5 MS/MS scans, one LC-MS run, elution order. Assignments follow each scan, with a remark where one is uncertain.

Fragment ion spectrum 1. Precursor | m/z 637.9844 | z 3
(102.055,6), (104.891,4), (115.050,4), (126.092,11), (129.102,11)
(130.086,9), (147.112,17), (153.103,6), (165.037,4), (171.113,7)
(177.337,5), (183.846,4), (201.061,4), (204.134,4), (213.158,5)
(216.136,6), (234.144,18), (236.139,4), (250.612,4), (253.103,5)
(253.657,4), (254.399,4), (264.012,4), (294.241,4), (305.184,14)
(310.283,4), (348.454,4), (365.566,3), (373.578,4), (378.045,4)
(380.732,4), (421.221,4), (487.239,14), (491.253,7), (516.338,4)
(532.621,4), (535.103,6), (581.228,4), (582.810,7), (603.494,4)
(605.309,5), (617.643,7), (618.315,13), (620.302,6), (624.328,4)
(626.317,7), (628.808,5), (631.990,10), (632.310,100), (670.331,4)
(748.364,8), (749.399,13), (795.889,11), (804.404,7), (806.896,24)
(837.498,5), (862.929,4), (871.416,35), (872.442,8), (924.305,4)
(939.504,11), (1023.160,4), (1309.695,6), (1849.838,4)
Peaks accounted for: {"102.055": "immonium E", "129.102": "y1-H2O", "130.086": "y1-NH3", "147.112": "y1", "171.113": "b1", "216.136": "y2-H2O", "234.144": "y2", "305.184": "y3", "487.239": "y9^2", "491.253": "y5", "582.810": "b10^2", "620.302": "y6", "631.990": "parent-H2O^3", "632.310": "parent-NH3^3", "748.364": "y7", "749.399": "y14^2", "795.889": "b14-NH3^2", "804.404": "b14^2", "806.896": "y15^2", "862.929": "y16-NH3^2", "871.416": "y16^2", "939.504": "b8"}
Top candidate: (ac)-KEDLRPSAPQQEGEASK, probability 99%
PTMs: acetylation on the N-terminus | Matched intensity: 63% | Protein: Gamma-synuclein (SNCG, O76070) | Order not shown by the fragments: L4-A8, P9-Q10, G13-E14

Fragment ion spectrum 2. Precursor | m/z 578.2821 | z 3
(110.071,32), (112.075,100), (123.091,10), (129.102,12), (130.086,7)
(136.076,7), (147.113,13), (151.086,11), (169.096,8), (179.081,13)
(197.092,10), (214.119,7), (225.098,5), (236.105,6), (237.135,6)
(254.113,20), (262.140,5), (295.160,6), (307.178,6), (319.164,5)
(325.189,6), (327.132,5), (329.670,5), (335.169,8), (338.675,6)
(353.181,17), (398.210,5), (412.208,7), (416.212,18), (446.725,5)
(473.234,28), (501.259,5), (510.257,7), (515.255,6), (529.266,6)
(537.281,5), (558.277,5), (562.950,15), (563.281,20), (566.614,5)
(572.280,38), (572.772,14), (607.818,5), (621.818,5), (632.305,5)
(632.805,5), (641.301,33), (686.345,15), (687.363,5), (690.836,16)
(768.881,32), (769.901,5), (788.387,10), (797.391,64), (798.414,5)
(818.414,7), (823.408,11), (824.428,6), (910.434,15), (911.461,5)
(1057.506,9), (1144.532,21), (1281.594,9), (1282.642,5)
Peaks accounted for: {"110.071": "immonium H", "112.075": "a1", "129.102": "y1-H2O", "130.086": "y1-NH3", "147.113": "y1", "169.096": "a2", "179.081": "b2-H2O", "197.092": "b2", "214.119": "internal-NV", "225.098": "internal-HS", "236.105": "b3-H2O", "237.135": "internal-VH", "254.113": "b3", "262.140": "y2", "295.160": "b6^2", "319.164": "y3", "325.189": "a4", "327.132": "internal-GPGD", "329.670": "b7-H2O^2", "335.169": "b4-H2O", "338.675": "b7^2", "353.181": "b4", "412.208": "b8^2", "416.212": "y4", "473.234": "y5", "572.280": "parent-H2O^3", "572.772": "y11^2", "641.301": "y12^2", "686.345": "y7", "690.836": "y13^2", "768.881": "y15^2", "788.387": "y16-H2O^2", "797.391": "y16^2", "823.408": "b8", "910.434": "b9", "1057.506": "y10", "1144.532": "y11", "1281.594": "y12"}
Top candidate: (ac)-PGGVVHSFSHNVGPGDK, probability 99%
PTMs: acetylation on the N-terminus | Matched intensity: 79% | Protein: Myeloid-derived growth factor (MYDGF, Q969H8) | Order not shown by the fragments: N11-V12

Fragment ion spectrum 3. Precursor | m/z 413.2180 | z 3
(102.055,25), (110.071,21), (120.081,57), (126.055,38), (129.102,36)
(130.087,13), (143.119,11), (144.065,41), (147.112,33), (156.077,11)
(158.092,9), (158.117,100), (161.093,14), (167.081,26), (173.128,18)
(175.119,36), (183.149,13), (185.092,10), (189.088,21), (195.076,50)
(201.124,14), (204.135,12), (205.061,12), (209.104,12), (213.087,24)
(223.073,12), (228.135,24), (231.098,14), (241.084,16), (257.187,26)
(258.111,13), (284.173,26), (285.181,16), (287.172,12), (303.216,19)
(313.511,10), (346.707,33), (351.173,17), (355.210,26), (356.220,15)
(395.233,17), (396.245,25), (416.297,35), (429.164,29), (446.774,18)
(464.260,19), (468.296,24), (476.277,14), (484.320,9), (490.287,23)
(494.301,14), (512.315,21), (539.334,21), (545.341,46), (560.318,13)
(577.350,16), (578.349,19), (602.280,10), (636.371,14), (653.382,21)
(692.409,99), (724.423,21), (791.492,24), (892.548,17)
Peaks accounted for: {"102.055": "immonium E", "120.081": "immonium F", "144.065": "a1", "158.092": "y1-NH3", "175.119": "y1", "231.098": "a2", "241.084": "b2-H2O", "303.216": "y2", "346.707": "y5^2", "396.245": "y6^2", "416.297": "y3", "429.164": "b4-H2O", "446.774": "y7^2", "490.287": "y8^2", "545.341": "y4", "692.409": "y5", "791.492": "y6"}
Top candidate: (ac)-ESSTVFELKR, probability 99%
PTMs: acetylation on the N-terminus | Matched intensity: 36% | Protein: Elongin-B (ELOB, Q15370) | Order not shown by the fragments: E1-S2

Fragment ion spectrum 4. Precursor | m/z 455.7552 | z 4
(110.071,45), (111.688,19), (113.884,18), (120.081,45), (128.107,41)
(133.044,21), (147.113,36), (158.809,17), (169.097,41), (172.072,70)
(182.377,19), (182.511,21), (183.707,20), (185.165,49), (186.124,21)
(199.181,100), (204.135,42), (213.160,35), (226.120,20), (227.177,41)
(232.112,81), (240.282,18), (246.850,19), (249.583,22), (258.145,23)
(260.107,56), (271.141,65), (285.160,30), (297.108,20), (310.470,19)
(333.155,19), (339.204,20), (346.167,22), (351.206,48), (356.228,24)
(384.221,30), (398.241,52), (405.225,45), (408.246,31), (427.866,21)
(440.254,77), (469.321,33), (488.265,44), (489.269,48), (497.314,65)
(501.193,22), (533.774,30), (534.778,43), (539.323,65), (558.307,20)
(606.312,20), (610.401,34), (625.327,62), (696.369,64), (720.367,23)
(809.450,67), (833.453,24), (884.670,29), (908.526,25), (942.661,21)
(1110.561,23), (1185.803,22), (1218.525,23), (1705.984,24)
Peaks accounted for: {"110.071": "immonium H", "120.081": "immonium F", "133.044": "immonium C(cam)", "147.113": "y1", "186.124": "y2-H2O", "204.135": "y2", "271.141": "internal-GNV", "285.160": "internal-LGN", "346.167": "internal-AHH", "351.206": "y3", "405.225": "y7^2", "488.265": "y4", "534.778": "y9^2", "625.327": "y5", "696.369": "y6", "809.450": "y7", "908.526": "y8"}
Top candidate: (carb)-LLGNVLVC(cam)VLAHHFGK, probability 99%
PTMs: carbamylation on the N-terminus and carbamidomethylation on C8 | Matched intensity: 32% | Protein: Hemoglobin subunit beta (HBB, P68871) | Order not shown by the fragments: L1-V7

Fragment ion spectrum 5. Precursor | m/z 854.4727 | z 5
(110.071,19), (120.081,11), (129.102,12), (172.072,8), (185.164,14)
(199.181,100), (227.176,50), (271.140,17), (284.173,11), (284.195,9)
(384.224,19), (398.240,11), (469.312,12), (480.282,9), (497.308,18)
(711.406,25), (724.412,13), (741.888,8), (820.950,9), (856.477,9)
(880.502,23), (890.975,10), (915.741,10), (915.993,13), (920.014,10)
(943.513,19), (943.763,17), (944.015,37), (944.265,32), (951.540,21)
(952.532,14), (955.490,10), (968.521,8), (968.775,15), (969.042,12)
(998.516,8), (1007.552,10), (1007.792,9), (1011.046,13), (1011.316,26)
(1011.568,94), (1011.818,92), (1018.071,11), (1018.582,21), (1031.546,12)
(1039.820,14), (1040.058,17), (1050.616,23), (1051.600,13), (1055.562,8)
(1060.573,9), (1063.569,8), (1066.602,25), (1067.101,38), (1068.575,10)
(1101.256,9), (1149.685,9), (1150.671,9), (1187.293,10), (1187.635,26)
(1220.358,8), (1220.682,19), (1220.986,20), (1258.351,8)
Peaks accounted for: {"110.071": "immonium H", "120.081": "immonium F", "129.102": "y1-H2O", "199.181": "a2", "227.176": "b2", "271.140": "internal-GNV", "284.173": "y2", "284.195": "b3", "384.224": "internal-LGNV", "398.240": "b4", "469.312": "a5", "480.282": "b5-NH3", "497.308": "b5", "711.406": "y21^3", "724.412": "y7", "880.502": "y9", "920.014": "y18^2", "951.540": "y10", "1018.071": "b18^2", "1018.582": "b18^2 isotope", "1050.616": "y11", "1066.602": "y21^2", "1067.101": "y21^2 isotope", "1068.575": "b19^2", "1149.685": "y12"}
Top candidate: LLGNVLVC(cam)VLAHHFGKEFTPPVQAAYQKVVAGVANALAHK as its M+1 isotope, probability 70%; else LLGNVLVC(cam)VLAHHFGKEFTPPVQAAYQ(deam)KVVAGVANALAHK, probability 15%
Either deamidation, or the instrument picked a heavier isotope.
Protein: Hemoglobin subunit beta (HBB, P68871)

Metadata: Derived from Homo sapiens. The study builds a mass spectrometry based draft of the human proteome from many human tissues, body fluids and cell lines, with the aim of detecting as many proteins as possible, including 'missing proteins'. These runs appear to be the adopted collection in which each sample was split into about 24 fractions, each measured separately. The proteins were cleaved with trypsin. Fragment ions were generated by HCD.